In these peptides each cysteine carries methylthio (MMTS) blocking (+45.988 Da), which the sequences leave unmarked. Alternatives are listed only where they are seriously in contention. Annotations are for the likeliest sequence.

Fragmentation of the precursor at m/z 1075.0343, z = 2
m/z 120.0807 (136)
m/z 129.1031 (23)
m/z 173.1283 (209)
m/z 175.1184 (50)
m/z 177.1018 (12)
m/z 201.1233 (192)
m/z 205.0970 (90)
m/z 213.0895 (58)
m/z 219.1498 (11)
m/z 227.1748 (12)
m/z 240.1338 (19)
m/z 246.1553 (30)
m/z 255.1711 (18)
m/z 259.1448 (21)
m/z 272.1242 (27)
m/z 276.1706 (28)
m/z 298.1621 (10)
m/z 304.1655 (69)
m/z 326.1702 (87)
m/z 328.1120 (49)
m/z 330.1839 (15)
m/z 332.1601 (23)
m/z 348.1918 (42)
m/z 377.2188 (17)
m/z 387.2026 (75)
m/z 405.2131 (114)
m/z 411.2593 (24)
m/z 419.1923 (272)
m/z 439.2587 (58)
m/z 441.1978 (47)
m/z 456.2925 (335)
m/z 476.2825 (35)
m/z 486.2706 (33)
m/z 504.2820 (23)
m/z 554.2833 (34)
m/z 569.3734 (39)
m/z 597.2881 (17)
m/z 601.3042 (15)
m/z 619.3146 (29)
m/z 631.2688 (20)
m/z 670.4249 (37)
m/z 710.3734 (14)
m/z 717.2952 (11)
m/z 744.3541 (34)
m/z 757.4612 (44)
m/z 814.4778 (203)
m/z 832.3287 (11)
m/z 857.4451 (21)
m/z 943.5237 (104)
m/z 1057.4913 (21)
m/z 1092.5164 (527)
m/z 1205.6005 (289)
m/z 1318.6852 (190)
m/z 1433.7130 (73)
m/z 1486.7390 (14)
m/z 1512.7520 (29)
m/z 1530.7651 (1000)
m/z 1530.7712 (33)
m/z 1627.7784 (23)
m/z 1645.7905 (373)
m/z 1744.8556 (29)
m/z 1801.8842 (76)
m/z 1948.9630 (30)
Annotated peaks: 175.1184 (y(1)), 246.1553 (y(2)), 456.2925 (y(4)), 569.3734 (y(5)), 670.4249 (y(6)), 757.4612 (y(7)), 814.4778 (y(8)), 943.5237 (y(9)), 1092.5164 (y(10)), 1205.6005 (y(11)), 1318.6852 (y(12)), 1433.7130 (y(13)), 1530.7651 (y(14)), 1645.7905 (y(15)), 1744.8556 (y(16)), 1801.8842 (y(17)), 1948.9630 (y(18)), 201.1233 (b(2)), 348.1918 (b(3)), 405.2131 (b(4)), 504.2820 (b(5)), 619.3146 (b(6)), 1512.7520 (y(14)-18), 1627.7784 (y(15)-18), 330.1839 (b(3)-18), 387.2026 (b(4)-18), 486.2706 (b(5)-18), 173.1283 (a(2)), 377.2188 (a(4)), 177.1018 (int FG-28), 205.0970 (int FG), 227.1748 (int LI), 272.1242 (int GVD), 304.1655 (int VFG), 326.1702 (int PDL), 328.1120 (int DPD), 419.1923 (int FGVD), 441.1978 (int DPDL), 717.2952 (int PDLICE), 120.0807 (immonium F)
Candidate: TVFGVDPDLICEGSTIPIAR (confidence 99%)
Mods: only the fixed ones | Molecular formula: C94H153N23O30S2 | Precursor error: -2.5 ppm | Intensity explained: 90% | Bond coverage: 17 of 19 | Stretches of unproven order: T1-V2, P17-I18

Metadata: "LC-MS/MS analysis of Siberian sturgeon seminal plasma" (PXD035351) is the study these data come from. organism=Acipenser baerii. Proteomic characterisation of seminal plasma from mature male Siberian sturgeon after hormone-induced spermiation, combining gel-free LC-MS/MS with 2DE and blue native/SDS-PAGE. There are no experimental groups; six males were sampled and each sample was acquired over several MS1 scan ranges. Sample details: material: seminal plasma; treatment: LH-RH injection. Peptides were generated by digestion with trypsin. The instrument was Orbitrap Exploris 480.